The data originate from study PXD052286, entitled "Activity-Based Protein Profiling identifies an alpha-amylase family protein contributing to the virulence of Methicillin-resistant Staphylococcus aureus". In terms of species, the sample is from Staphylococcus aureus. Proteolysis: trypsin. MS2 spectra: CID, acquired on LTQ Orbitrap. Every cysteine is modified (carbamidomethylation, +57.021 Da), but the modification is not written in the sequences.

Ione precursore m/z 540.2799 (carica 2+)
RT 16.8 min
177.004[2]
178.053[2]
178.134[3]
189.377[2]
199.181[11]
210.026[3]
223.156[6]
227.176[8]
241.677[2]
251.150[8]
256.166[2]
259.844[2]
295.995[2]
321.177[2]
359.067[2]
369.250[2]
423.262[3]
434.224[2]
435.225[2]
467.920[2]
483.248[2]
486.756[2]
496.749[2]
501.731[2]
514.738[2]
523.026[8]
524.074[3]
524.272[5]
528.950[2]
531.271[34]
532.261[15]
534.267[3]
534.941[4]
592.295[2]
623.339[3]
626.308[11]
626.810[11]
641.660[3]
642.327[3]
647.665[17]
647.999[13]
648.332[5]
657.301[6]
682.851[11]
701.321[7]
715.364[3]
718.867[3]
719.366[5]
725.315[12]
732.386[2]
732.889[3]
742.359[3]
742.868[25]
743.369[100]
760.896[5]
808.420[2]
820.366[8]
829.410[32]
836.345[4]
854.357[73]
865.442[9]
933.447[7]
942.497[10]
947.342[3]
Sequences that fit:
1. HINYEYIK (confidence 99%)
Modifications: none | Chemical formula: C51H74N12O14 | Theoretical neutral mass: 1078.5447 Da | Error: +0.5 ppm | Intensity explained: 21% | Bond coverage: 6 of 7 | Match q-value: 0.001 | Measured neutral mass: 1078.545 Da | Cleavage: one end was not made by the enzyme | Order not fixed by the main ion series: Y4-E5
Annotated peaks:
parent-H2O++	531.271
y6	829.410
y7	942.497
b2	251.150
b6	820.366
b7	933.447
a2	223.156
b5	657.301
y5	715.364
y3	423.262